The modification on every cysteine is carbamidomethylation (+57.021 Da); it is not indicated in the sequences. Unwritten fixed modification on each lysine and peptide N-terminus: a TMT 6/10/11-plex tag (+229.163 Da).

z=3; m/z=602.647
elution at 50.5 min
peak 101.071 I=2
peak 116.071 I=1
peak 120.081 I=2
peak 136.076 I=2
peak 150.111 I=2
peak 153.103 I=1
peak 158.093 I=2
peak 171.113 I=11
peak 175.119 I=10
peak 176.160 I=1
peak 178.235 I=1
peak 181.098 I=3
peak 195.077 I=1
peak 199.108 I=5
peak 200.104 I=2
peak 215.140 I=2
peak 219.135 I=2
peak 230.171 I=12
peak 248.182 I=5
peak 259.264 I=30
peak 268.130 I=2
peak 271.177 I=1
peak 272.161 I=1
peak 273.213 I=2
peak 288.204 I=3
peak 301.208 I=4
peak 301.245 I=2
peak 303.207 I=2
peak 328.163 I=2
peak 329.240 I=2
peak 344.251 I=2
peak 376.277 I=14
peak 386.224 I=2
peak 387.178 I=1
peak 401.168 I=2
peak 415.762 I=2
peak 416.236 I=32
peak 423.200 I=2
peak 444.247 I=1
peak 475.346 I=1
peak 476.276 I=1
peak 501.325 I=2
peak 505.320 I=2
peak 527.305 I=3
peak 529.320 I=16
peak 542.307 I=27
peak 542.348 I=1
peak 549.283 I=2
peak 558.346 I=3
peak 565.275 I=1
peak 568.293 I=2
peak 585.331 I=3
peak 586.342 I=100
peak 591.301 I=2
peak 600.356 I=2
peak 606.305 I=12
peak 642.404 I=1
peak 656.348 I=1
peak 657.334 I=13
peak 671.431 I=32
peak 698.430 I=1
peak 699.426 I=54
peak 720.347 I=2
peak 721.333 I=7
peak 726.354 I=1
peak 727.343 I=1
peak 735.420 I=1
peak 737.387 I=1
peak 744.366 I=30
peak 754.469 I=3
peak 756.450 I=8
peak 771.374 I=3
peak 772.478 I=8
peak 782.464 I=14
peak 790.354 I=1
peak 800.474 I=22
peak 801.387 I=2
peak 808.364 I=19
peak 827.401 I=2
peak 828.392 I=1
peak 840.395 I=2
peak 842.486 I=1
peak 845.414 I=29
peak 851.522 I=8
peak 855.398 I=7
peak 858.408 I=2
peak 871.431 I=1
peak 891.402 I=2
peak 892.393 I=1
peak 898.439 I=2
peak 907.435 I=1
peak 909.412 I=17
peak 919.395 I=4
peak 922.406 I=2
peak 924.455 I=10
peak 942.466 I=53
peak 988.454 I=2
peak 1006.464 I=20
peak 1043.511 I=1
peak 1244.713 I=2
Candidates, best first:
1) ADLGLTPTSDGNM(+15.99)IR (confident, 99%)
Mods: oxidation on M13; Chemical formula: C72[13C]4H129N20[15N]O27S; Monoisotopic mass: 1804.9192 Da; Bonds covered: 13 of 14; Organism: Bacillus subtilis
Ions assigned: 158.093 [y(1)-NH3], 171.113 [LG internal], 175.119 [y(1)], 181.098 [TP-H2O internal], 199.108 [TP internal], 215.140 [LT internal], 230.171 [tag ion], 271.177 [y(2)-NH3], 272.161 [GLT internal], 273.213 [a(1)], 288.204 [y(2)], 301.208 [b(1)], 401.168 [PTSD internal], 416.236 [b(2)], 501.325 [a(3)], 529.320 [b(3)], 542.307 [y(5)-CH4SO], 549.283 [y(4)], 558.346 [a(4)], 586.342 [b(4)], 606.305 [y(5)], 657.334 [y(6)-CH4SO], 671.431 [a(5)], 699.426 [b(5)], 721.333 [y(6)], 744.366 [y(14)-H2O++], 772.478 [a(6)], 782.464 [b(6)-H2O], 790.354 [y(7)-H2O], 800.474 [b(6)], 808.364 [y(7)], 845.414 [y(8)-CH4SO], 891.402 [y(8)-H2O], 892.393 [y(8)-NH3], 909.412 [y(8)], 942.466 [y(9)-CH4SO], 988.454 [y(9)-H2O], 1006.464 [y(9)], 1043.511 [y(10)-CH4SO]

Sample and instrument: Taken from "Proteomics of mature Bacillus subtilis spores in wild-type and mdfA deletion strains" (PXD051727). Species of origin: Bacillus subtilis PY79. Conditions of this sample: strain: PY79; material: mature spores; extract: high pH reversed-phase peptide fraction; fraction: 3. Protein digestion was performed with trypsin. The instrument was Orbitrap Fusion.